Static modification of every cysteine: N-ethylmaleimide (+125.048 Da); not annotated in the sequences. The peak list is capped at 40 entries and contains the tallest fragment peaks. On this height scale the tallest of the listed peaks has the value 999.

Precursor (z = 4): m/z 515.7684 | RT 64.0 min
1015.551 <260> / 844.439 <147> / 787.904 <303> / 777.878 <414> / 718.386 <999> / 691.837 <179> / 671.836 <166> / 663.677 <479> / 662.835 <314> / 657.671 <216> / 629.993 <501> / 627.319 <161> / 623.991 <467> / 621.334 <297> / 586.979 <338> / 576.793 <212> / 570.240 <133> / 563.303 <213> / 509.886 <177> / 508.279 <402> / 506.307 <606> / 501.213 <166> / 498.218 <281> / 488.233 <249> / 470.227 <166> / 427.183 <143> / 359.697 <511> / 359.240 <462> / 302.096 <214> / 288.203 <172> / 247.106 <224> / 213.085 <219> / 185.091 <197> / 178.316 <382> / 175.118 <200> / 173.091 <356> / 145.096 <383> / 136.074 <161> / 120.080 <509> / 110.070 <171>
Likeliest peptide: ATEALGHEVHPSLPDFALR (0.99)
PTMs: none
Theoretical neutral mass: 2059.0487 Da
Mass error: -2.0 ppm
Matched intensity: 71%
Organism: Rhodotorula toruloides
Neutral mass: 2059.044 Da
Order taken from the database: G6-H10, P11-L13
Labelled peaks: 110.070 (imm H), 120.080 (imm F), 145.096 (a2), 173.091 (b2), 175.118 (y1), 185.091 (internal PS), 213.085 (internal PD), 288.203 (y2), 359.240 (y3), 359.697 (y6^2), 506.307 (y4), 508.279 (y9^2), 563.303 (y15^3), 586.979 (y16^3), 621.334 (y5), 629.993 (y17^3), 662.835 (b13-18^2), 663.677 (y18^3), 671.836 (b13^2), 718.386 (y6), 777.878 (b15^2), 787.904 (y14^2), 844.439 (y15^2), 1015.551 (y9)

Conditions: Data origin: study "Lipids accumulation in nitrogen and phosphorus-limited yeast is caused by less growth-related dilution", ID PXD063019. The study's record names Yarrowia lipolytica and Rhodotorula toruloides. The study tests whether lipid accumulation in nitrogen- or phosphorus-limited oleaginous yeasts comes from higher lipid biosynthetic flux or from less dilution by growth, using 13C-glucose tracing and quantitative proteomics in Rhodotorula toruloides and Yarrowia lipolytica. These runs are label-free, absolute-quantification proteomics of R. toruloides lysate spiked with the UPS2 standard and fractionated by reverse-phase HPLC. Conditions of this sample: strain: IFO0880; material: cells; method: label-free data-dependent acquisition, Orbitrap Fusion Lumos. Digest: trypsin. Fragmentation = HCD.